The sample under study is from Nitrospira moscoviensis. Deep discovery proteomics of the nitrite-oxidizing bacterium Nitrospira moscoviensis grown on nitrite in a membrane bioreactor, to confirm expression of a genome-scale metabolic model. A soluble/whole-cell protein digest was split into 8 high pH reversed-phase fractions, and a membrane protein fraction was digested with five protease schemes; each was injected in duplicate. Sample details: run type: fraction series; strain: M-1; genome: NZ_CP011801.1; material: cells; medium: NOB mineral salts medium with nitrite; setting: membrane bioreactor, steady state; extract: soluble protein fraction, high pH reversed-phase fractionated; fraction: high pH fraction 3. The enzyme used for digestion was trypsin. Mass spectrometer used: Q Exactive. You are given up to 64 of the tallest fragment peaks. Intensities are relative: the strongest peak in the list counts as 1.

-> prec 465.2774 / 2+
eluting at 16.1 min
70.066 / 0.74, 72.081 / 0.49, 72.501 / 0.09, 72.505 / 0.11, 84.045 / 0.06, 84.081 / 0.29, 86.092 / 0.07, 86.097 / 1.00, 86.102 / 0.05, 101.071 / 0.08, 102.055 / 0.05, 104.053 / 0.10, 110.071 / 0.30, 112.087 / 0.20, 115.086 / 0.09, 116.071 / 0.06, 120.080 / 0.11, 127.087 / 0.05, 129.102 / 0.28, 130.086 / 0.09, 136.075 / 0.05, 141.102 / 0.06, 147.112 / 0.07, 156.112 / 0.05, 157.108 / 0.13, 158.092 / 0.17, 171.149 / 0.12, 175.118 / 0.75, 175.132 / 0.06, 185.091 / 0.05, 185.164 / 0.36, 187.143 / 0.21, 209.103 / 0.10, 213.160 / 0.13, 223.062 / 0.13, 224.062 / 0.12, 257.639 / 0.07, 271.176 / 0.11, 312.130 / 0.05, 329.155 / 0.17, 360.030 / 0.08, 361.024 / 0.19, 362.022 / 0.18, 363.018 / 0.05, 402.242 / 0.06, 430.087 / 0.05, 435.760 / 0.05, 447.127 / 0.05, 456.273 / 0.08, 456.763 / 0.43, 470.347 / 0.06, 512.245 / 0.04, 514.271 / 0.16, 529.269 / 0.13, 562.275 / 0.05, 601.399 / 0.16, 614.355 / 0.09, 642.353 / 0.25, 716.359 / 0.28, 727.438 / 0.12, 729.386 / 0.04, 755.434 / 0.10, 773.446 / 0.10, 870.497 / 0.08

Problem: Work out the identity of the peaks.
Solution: 175.118 is y1 +R | 601.399 is y5 | 773.446 is y7 +GD | 329.155 is b3 +RGD | 529.269 is b5 +TV | 642.353 is b6 +L | 755.434 is b7 +L | 157.108 is y1-H2O | 158.092 is y1-NH3 | 271.176 is y2-NH3 | 312.130 is b3-NH3 | 512.245 is b5-NH3 | 614.355 is a6 | 727.438 is a7 | 456.273 is parent-H2O 2+ | 456.763 is parent-NH3 2+ | 72.081 is Imm-V | 86.097 is Imm-L/I | 112.087 is Imm-R-NH3

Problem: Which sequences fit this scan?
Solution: {"RGDTVLLR": 0.98}

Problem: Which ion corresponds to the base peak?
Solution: That peak, m/z 86.097, is Imm-L/I: the immonium ion of leucine or isoleucine.

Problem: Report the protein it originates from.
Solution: Putative periplasmic serine endoprotease DegP-like (NITMOv2_2058, A0A0K2GC01), residues 440 to 447.

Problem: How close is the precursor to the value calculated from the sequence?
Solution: Against the calculated m/z of 465.2800, the error is -5.6 ppm.

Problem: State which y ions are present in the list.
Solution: y1, y5 and y7.